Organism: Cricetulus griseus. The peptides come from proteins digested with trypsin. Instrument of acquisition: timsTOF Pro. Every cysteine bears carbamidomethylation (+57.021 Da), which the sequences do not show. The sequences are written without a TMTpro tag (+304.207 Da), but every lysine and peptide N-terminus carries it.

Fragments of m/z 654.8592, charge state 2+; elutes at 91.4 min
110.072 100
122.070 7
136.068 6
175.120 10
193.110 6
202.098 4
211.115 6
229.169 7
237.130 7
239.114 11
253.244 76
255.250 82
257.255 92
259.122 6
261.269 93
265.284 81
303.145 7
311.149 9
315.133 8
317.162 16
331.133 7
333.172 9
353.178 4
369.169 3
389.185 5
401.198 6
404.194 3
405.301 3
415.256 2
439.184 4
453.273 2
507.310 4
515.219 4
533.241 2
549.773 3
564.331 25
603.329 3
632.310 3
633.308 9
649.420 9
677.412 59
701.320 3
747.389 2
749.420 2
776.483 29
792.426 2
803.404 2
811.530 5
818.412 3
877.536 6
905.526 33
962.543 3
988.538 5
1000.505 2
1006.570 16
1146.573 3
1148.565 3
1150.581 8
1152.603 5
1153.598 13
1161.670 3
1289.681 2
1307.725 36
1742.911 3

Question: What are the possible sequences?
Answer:
#1 TTGIVETHF | 99%

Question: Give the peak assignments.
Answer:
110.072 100 imm. H
122.070 7 ?
136.068 6 ?
175.120 10 ?
193.110 6 ?
202.098 4 ?
211.115 6 ?
229.169 7 ?
237.130 7 ?
239.114 11 ?
253.244 76 ?
255.250 82 ?
257.255 92 ?
259.122 6 ?
261.269 93 ?
265.284 81 ?
303.145 7 y2
311.149 9 ?
315.133 8 ?
317.162 16 ?
331.133 7 ?
333.172 9 ?
353.178 4 ?
369.169 3 ?
389.185 5 ?
401.198 6 ?
404.194 3 y3
405.301 3 ?
415.256 2 ?
439.184 4 ?
453.273 2 ?
507.310 4 b2
515.219 4 y4-18
533.241 2 y4
549.773 3 ?
564.331 25 b3
603.329 3 ?
632.310 3 y5
633.308 9 ?
649.420 9 a4
677.412 59 b4
701.320 3 ?
747.389 2 ?
749.420 2 ?
776.483 29 b5
792.426 2 ?
803.404 2 ?
811.530 5 ?
818.412 3 ?
877.536 6 a6
905.526 33 b6
962.543 3 ?
988.538 5 ?
1000.505 2 ?
1006.570 16 b7
1146.573 3 ?
1148.565 3 ?
1150.581 8 ?
1152.603 5 ?
1153.598 13 ?
1161.670 3 ?
1289.681 2 ?
1307.725 36 ?
1742.911 3 ?

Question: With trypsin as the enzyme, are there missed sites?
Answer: Count: 0.

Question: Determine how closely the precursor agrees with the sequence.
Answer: theoretical_mz=654.8596; error=-0.6 ppm.

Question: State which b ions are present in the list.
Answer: b2, b3, b4, b5, b6 and b7.

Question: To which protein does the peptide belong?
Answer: Guanine nucleotide-binding protein G(i) subunit alpha-3 (GNAI3, Q60397), residues 181 to 189 (shared; other genes: 10).